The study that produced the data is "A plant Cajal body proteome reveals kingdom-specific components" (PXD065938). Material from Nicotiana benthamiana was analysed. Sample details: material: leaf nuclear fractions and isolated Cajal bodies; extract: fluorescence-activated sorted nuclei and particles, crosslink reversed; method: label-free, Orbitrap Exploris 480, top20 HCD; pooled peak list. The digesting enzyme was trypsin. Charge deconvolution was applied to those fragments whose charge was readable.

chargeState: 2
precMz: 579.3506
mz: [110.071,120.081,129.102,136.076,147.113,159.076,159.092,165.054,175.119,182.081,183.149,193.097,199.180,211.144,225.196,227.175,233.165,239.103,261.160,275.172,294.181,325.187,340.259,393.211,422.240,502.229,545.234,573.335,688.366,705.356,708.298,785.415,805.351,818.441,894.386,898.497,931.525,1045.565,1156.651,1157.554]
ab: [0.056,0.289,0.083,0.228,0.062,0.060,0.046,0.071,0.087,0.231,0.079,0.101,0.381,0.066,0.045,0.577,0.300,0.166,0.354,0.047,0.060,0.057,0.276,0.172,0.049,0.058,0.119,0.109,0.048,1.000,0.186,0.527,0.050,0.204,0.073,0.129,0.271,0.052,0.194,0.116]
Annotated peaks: 147.113 [y1] | 275.172 [y3] | 422.240 [y4] | 705.356 [y7] | 818.441 [y8] | 931.525 [y9] | 227.175 [b2] | 340.259 [b3] | 129.102 [y1-H2O] | 199.180 [a2] | 183.149 [internal-LP-CO] | 211.144 [internal-LP] | 502.229 [internal-PADFA] | 120.081 [imm F]
Possible identities: {"LLLLPADFAGK": "very high, 99%"}
Modifications: none
Elemental formula: C56H92N12O14
Theoretical neutral mass: 1156.6856 Da
Stretches of unproven order: P5-D7, A9-G10